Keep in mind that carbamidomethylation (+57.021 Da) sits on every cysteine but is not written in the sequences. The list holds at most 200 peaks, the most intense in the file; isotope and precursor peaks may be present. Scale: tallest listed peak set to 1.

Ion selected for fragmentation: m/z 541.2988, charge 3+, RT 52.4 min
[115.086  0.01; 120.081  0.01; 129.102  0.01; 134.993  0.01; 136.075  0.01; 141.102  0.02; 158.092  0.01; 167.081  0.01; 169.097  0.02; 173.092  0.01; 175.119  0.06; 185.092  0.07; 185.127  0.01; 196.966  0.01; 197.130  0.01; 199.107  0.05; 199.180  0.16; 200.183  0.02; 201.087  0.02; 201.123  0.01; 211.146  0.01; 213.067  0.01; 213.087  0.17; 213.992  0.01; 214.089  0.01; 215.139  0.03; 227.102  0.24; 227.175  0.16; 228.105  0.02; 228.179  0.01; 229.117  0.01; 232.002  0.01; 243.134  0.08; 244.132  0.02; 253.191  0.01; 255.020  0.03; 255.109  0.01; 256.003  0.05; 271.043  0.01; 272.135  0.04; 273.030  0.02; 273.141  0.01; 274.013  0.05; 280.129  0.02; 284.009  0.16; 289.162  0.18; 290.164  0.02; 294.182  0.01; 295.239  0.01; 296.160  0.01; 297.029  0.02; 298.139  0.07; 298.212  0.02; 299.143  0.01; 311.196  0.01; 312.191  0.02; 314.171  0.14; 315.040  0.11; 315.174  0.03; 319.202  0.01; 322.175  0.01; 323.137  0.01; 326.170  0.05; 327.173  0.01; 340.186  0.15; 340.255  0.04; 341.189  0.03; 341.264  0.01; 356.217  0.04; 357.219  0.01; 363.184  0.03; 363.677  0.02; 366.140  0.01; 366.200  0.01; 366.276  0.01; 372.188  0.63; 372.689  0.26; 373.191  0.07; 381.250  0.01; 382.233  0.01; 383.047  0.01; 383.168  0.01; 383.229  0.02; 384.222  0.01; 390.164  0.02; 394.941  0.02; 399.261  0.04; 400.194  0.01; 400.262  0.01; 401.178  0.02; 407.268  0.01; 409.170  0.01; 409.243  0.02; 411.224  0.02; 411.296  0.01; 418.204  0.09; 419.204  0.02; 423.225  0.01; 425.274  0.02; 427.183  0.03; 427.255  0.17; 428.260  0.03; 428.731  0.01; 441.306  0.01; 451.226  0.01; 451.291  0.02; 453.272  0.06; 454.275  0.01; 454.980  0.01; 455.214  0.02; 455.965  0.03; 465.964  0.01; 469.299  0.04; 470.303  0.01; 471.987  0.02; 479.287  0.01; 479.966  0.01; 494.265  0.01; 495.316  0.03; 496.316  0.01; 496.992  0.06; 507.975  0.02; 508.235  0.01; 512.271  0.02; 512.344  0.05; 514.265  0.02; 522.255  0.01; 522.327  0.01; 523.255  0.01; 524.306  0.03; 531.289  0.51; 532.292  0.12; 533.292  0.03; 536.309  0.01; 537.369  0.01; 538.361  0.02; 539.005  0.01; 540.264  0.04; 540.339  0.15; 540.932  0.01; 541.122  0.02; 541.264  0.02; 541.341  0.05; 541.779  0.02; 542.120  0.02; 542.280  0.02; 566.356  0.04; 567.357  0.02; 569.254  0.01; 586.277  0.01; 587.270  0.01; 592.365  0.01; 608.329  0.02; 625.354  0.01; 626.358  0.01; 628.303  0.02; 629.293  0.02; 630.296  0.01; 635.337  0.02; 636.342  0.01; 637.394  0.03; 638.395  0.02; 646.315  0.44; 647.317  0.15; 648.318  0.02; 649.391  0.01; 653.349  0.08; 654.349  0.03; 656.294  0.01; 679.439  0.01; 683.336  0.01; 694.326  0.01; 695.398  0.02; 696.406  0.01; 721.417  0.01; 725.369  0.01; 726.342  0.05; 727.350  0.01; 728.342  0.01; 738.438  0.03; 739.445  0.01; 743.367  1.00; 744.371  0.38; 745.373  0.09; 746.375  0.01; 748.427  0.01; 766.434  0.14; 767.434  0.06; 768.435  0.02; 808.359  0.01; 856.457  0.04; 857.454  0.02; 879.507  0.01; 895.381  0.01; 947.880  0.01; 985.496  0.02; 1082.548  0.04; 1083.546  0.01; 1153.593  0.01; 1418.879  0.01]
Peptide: LLIEAPEIPDLENR
Posterior probability: 99%
Modifications: none
Formula: C72H120N18O24
Precursor neutral mass: 1620.875 Da
Peaks accounted for:
141.102 internal AP-CO
158.092 y_1-NH3+
169.097 internal AP
173.092 internal EA-CO
175.119 y_1+
185.092 internal PD-CO
199.107 internal PE-CO
199.180 a_2+
200.183 a_2+ iso1
201.087 internal EA
201.123 internal DL-CO
211.146 internal IP
213.087 internal PD
214.089 internal PD iso1
215.139 internal IE-CO
227.102 internal PE
227.175 b_2+
228.105 internal PE iso1
228.179 b_2+ iso1
229.117 internal DL
243.134 internal IE
272.135 y_2-NH3+
273.141 y_2-NH3+ iso1
280.129 internal EAP-H2O
289.162 y_2+
290.164 y_2+ iso1
296.160 internal IEA-H2O
298.139 internal EAP
299.143 internal EAP iso1
314.171 internal IEA
315.174 internal IEA iso1
322.175 internal PEI-H2O
326.170 internal IPD
327.173 internal IPD iso1
340.186 internal PEI
340.255 b_3+
341.189 internal PEI iso1
356.217 internal LIE
357.219 internal LIE iso1
363.184 y_6-H2O++
363.677 y_6-NH3++
372.188 y_6++
372.689 y_6++ iso1
373.191 y_6++ iso2
400.194 y_3-H2O+
401.178 y_3-NH3+
411.224 internal IEAP
418.204 y_3+
419.204 y_3+ iso1
427.183 internal EAPE
427.255 internal LIEA
428.260 internal LIEA iso1
428.731 y_7++
441.306 a_4+
451.291 b_4-H2O+
455.214 internal EIPD
469.299 b_4+
470.303 b_4+ iso1
514.265 y_4-NH3+
522.327 b_5-H2O+
531.289 y_4+
532.292 y_4+ iso1
533.292 y_4+ iso2
569.254 internal PDLEN
628.303 y_5-H2O+
629.293 y_5-NH3+
630.296 y_5-NH3+ iso1
637.394 b_6+
638.395 b_6+ iso1
646.315 y_5+
647.317 y_5+ iso1
648.318 y_5+ iso2
726.342 y_6-NH3+
727.350 y_6-NH3+ iso1
738.438 a_7+
739.445 a_7+ iso1
743.367 y_6+
744.371 y_6+ iso1
745.373 y_6+ iso2
746.375 y_6+ iso3
748.427 b_7-H2O+
766.434 b_7+
767.434 b_7+ iso1
768.435 b_7+ iso2
856.457 y_7+
857.454 y_7+ iso1
985.496 y_8+
1082.548 y_9+
1083.546 y_9+ iso1
1153.593 y_10+

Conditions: Sample source (organism): Homo sapiens. Digestion: trypsin. The data were collected using HCD fragmentation.